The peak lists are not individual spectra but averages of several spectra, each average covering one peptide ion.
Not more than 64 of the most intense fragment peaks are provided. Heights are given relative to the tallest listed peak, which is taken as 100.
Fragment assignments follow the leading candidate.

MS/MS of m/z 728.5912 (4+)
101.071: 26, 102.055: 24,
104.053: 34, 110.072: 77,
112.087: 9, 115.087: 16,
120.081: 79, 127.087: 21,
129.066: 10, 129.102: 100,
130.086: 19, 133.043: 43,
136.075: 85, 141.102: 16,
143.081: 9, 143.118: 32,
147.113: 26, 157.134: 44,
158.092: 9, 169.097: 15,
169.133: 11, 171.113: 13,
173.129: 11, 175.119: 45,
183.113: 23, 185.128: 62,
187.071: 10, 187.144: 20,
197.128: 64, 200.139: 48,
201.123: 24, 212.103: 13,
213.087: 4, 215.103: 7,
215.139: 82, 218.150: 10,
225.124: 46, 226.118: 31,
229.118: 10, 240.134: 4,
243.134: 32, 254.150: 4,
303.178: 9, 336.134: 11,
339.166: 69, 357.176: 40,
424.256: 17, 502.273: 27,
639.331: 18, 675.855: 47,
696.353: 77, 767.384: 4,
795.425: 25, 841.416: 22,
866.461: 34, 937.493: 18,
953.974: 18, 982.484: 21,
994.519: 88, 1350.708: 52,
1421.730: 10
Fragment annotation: 994.519 is y10; 215.139 is a2; 696.353 is y6; 110.072 is immonium H; 339.166 is b3-H2O; 1350.708 is y13; 675.855 is y13²⁺; 225.124 is b2-H2O; 175.119 is y1; 133.043 is immonium C(cam); 357.176 is b3; 866.461 is y8; 104.053 is immonium M; 143.118 is int AV-CO; 243.134 is b2; 226.118 is int PGA; 502.273 is y4; 101.071 is immonium Q; 795.425 is y7; 102.055 is a1; 841.416 is y16²⁺; 982.484 is y20²⁺; 953.974 is y19²⁺; 639.331 is y5; 937.493 is y9; 141.102 is int AP-CO; 115.087 is int AA-CO; 169.097 is int AP; 212.103 is int GPG; 171.113 is int AV; 1421.730 is y14; 129.066 is int GA; 158.092 is y1-NH3; 112.087 is immonium R-NH3; 143.081 is int AA; 303.178 is y2; 767.384 is y15-NH3²⁺
ID: ELNIC(+57.02)TGC(+57.02)GPGAMEAPMKGAAVGHAQQR
Confidence in the match: firm
Calculated mass: 2910.3357 Da; Protein: Pyrimidine/purine nucleotide 5'-monophosphate nucleosidase (ppnN, P0ADR8); Position in protein: 178-205; Taxon: Escherichia coli

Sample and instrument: Taxon: Escherichia coli. Which fragmentation method? HCD.